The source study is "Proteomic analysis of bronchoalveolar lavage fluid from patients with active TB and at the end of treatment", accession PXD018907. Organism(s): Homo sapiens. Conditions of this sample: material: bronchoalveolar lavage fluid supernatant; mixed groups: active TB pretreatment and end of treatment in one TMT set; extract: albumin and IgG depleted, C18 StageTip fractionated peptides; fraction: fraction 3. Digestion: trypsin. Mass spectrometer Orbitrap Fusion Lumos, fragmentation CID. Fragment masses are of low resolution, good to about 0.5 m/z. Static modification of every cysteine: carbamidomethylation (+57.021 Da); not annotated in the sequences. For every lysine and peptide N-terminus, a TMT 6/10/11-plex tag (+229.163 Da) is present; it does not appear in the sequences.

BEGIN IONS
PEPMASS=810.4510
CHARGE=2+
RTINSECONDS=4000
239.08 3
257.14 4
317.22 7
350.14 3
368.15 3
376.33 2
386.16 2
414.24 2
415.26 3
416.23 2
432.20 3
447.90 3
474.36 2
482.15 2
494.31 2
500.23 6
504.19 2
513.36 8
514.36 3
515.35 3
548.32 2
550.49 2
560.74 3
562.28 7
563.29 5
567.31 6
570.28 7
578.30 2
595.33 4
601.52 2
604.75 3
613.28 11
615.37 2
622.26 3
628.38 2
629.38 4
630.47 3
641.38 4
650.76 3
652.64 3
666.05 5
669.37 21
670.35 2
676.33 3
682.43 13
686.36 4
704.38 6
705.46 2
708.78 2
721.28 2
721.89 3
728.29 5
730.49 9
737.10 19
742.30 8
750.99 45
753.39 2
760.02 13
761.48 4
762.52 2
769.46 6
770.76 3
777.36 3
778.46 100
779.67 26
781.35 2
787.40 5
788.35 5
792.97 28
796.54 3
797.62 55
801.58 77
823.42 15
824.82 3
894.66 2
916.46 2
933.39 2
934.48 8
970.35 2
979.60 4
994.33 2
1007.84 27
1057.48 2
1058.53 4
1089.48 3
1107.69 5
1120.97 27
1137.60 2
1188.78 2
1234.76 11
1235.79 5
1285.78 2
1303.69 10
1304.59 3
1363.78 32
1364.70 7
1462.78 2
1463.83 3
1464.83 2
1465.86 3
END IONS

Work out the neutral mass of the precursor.
Multiplying (m/z − 1.00728) by 2 gives a neutral mass of 1618.887 Da.

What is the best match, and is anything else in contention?
#1 SPVGVQPILNEHT (99%)

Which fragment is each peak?
257.14 y2+, 386.16 y3+, 500.23 y4+, 613.28 y5+, 823.42 y7+, 1107.69 y10+, 1303.69 y12+, 317.22 b1+, 414.24 b2+, 513.36 b3+, 570.28 b4+, 669.37 b5+, 797.62 b6+, 894.66 b7+, 1234.76 b10+, 1363.78 b11+, 750.99 b12++, 239.08 y2-H2O+, 368.15 y3-H2O+, 934.48 y8-NH3+, 1089.48 y10-H2O+, 1285.78 y12-H2O+, 641.38 a5+, 769.46 a6+, 979.60 a8+, 801.58 parent-H2O++, 514.36 b3+ 13C, 670.35 b5+ 13C, 1235.79 b10+ 13C, 1304.59 y12+ 13C, 1364.70 b11+ 13C

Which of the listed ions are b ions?
b1, b2, b3, b4, b5, b6, b7, b10, b11 and b12.

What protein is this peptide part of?
Haptoglobin (HP, P00738), residues 326 to 338; the same sequence is also encoded elsewhere (other genes: 1).

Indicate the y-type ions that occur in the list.
y2, y3, y4, y5, y7, y10 and y12.

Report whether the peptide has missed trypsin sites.
None present.